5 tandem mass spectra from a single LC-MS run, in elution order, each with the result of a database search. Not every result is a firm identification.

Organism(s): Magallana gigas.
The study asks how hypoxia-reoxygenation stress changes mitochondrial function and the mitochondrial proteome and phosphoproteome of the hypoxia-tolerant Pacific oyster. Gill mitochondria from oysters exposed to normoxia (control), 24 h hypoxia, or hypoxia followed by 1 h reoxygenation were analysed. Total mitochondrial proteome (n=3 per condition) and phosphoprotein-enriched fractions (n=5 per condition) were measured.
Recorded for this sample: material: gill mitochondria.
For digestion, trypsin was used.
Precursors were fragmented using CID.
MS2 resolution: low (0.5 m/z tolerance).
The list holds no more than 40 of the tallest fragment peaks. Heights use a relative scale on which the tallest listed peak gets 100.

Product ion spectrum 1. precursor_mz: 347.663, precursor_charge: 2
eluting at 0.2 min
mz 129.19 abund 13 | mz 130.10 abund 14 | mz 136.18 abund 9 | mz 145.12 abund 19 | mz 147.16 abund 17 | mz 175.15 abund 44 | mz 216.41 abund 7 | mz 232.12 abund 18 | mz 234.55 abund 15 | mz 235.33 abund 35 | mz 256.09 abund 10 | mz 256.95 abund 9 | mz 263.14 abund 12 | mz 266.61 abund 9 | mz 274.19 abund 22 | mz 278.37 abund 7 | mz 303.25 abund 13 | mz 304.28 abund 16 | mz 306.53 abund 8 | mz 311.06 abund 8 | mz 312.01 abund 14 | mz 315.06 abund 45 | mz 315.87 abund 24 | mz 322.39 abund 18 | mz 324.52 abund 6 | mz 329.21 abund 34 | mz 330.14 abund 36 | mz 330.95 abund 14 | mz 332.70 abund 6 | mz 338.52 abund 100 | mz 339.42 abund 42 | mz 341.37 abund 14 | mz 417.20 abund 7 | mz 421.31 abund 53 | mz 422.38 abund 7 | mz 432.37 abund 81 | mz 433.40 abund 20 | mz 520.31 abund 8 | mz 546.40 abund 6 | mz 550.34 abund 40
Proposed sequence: no peptide assigned

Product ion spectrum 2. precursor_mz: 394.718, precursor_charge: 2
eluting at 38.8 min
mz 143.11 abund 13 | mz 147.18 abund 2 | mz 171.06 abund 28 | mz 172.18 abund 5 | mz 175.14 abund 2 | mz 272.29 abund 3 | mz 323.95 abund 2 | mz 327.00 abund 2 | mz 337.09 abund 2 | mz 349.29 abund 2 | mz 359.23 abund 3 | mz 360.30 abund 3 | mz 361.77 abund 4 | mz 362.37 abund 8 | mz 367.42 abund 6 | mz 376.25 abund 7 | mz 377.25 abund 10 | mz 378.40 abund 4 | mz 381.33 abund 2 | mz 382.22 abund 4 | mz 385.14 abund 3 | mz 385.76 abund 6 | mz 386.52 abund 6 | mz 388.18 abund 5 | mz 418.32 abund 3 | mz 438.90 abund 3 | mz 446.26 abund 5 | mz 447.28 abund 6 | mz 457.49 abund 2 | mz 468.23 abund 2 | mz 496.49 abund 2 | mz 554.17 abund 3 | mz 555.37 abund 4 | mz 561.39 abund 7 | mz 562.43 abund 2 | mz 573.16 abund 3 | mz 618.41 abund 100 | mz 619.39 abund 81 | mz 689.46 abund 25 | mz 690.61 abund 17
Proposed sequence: VAGDWLK
Match probability: 85%
Formula: C37H57N9O10
Calculated mass: 787.4228 Da
Share of listed intensity explained: 48%
Bonds covered: 5 of 6
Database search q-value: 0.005
Marked peaks:
mz 143.11 abund 13 = a2 | mz 147.18 abund 2 = y1 | mz 171.06 abund 28 = b2 | mz 172.18 abund 5 = ? | mz 175.14 abund 2 = ? | mz 272.29 abund 3 = ? | mz 323.95 abund 2 = ? | mz 327.00 abund 2 = ? | mz 337.09 abund 2 = ? | mz 349.29 abund 2 = ? | mz 359.23 abund 3 = ? | mz 360.30 abund 3 = ? | mz 361.77 abund 4 = ? | mz 362.37 abund 8 = ? | mz 367.42 abund 6 = ? | mz 376.25 abund 7 = ? | mz 377.25 abund 10 = ? | mz 378.40 abund 4 = ? | mz 381.33 abund 2 = ? | mz 382.22 abund 4 = ? | mz 385.14 abund 3 = ? | mz 385.76 abund 6 = precursor-H2O^2 | mz 386.52 abund 6 = ? | mz 388.18 abund 5 = ? | mz 418.32 abund 3 = ? | mz 438.90 abund 3 = ? | mz 446.26 abund 5 = y3 | mz 447.28 abund 6 = ? | mz 457.49 abund 2 = ? | mz 468.23 abund 2 = ? | mz 496.49 abund 2 = ? | mz 554.17 abund 3 = ? | mz 555.37 abund 4 = ? | mz 561.39 abund 7 = y4 | mz 562.43 abund 2 = y4+i | mz 573.16 abund 3 = ? | mz 618.41 abund 100 = y5 | mz 619.39 abund 81 = ? | mz 689.46 abund 25 = y6 | mz 690.61 abund 17 = ?

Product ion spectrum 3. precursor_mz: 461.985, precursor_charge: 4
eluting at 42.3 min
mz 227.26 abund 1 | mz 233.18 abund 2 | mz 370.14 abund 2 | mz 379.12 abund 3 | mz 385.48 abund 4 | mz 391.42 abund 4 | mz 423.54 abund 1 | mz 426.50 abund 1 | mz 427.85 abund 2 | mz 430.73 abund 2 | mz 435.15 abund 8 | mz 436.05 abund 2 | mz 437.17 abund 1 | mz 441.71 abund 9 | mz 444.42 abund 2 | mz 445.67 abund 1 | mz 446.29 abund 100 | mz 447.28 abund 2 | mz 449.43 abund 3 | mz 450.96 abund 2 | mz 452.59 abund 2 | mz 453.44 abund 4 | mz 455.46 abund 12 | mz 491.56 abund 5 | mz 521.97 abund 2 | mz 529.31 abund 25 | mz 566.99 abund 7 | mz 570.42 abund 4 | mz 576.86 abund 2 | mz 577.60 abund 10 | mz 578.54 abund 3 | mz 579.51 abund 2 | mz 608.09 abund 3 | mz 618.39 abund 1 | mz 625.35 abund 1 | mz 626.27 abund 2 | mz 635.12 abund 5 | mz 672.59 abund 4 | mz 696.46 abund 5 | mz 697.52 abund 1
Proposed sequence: M(ox)LLKEGDNFVTKYDR
Match probability: 80%
Marked peaks:
mz 227.26 abund 1 = ? | mz 233.18 abund 2 = a2 | mz 370.14 abund 2 = ? | mz 379.12 abund 3 = ? | mz 385.48 abund 4 = ? | mz 391.42 abund 4 = ? | mz 423.54 abund 1 = ? | mz 426.50 abund 1 = ? | mz 427.85 abund 2 = ? | mz 430.73 abund 2 = ? | mz 435.15 abund 8 = y3-H2O | mz 436.05 abund 2 = y3-H2O+i | mz 437.17 abund 1 = ? | mz 441.71 abund 9 = ? | mz 444.42 abund 2 = ? | mz 445.67 abund 1 = ? | mz 446.29 abund 100 = ? | mz 447.28 abund 2 = ? | mz 449.43 abund 3 = ? | mz 450.96 abund 2 = ? | mz 452.59 abund 2 = ? | mz 453.44 abund 4 = ? | mz 455.46 abund 12 = ? | mz 491.56 abund 5 = ? | mz 521.97 abund 2 = y8^2 | mz 529.31 abund 25 = y13^3 | mz 566.99 abund 7 = ? | mz 570.42 abund 4 = ? | mz 576.86 abund 2 = ? | mz 577.60 abund 10 = ? | mz 578.54 abund 3 = ? | mz 579.51 abund 2 = ? | mz 608.09 abund 3 = ? | mz 618.39 abund 1 = ? | mz 625.35 abund 1 = ? | mz 626.27 abund 2 = ? | mz 635.12 abund 5 = ? | mz 672.59 abund 4 = y11^2 | mz 696.46 abund 5 = ? | mz 697.52 abund 1 = ?

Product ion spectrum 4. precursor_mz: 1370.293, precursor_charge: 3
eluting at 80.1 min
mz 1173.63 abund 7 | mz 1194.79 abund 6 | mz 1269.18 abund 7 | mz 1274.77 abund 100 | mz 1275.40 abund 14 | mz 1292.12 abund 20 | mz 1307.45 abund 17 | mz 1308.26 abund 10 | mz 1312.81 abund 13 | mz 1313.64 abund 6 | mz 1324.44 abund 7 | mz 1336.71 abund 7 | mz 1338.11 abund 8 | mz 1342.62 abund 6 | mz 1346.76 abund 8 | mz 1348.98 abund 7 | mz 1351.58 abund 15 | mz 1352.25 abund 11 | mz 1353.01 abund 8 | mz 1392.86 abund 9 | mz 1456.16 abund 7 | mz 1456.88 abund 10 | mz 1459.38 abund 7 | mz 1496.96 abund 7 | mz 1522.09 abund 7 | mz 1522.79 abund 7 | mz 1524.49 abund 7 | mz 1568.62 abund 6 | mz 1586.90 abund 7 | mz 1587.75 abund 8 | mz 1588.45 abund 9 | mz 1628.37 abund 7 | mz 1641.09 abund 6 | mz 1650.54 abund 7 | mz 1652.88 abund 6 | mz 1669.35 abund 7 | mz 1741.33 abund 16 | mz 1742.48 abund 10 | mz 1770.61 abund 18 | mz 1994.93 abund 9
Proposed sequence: VADPWGGSYMMESLTNDIYDEALKLINEVEDM(ox)GGMAK
Match probability: 20%
Close rivals: VADPWGGSYMMESLTNDIYDEALKLINEVEDMGGM(ox)AK 20%; VADPWGGSYMM(ox)ESLTNDIYDEALKLINEVEDMGGMAK 10%; VADPWGGSYM(ox)MESLTNDIYDEALKLINEVEDMGGMAK 10%
Marked peaks for the leading candidate:
mz 1173.63 abund 7 = ? | mz 1194.79 abund 6 = ? | mz 1269.18 abund 7 = ? | mz 1274.77 abund 100 = ? | mz 1275.40 abund 14 = y34^3 | mz 1292.12 abund 20 = ? | mz 1307.45 abund 17 = ? | mz 1308.26 abund 10 = ? | mz 1312.81 abund 13 = ? | mz 1313.64 abund 6 = ? | mz 1324.44 abund 7 = b12 | mz 1336.71 abund 7 = ? | mz 1338.11 abund 8 = ? | mz 1342.62 abund 6 = ? | mz 1346.76 abund 8 = ? | mz 1348.98 abund 7 = ? | mz 1351.58 abund 15 = ? | mz 1352.25 abund 11 = ? | mz 1353.01 abund 8 = ? | mz 1392.86 abund 9 = ? | mz 1456.16 abund 7 = ? | mz 1456.88 abund 10 = ? | mz 1459.38 abund 7 = ? | mz 1496.96 abund 7 = ? | mz 1522.09 abund 7 = ? | mz 1522.79 abund 7 = ? | mz 1524.49 abund 7 = b14 | mz 1568.62 abund 6 = ? | mz 1586.90 abund 7 = ? | mz 1587.75 abund 8 = ? | mz 1588.45 abund 9 = ? | mz 1628.37 abund 7 = b29^2 | mz 1641.09 abund 6 = ? | mz 1650.54 abund 7 = ? | mz 1652.88 abund 6 = ? | mz 1669.35 abund 7 = ? | mz 1741.33 abund 16 = b31-H2O^2 | mz 1742.48 abund 10 = ? | mz 1770.61 abund 18 = y32^2 | mz 1994.93 abund 9 = ?

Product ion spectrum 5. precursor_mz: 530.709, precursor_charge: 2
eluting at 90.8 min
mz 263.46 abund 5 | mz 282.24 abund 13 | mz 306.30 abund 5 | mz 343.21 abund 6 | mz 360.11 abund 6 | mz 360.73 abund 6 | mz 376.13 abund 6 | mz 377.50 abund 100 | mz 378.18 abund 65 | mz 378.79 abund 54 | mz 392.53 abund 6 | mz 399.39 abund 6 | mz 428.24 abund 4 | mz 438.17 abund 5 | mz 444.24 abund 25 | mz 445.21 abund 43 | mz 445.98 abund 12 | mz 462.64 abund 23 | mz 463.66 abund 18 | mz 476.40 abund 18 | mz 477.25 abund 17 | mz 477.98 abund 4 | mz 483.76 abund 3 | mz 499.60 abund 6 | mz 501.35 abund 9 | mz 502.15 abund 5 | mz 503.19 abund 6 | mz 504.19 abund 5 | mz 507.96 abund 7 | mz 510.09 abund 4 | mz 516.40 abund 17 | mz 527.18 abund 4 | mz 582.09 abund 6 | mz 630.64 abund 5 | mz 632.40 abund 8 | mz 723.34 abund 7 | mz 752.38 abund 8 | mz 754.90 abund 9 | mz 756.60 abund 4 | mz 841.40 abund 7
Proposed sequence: not identified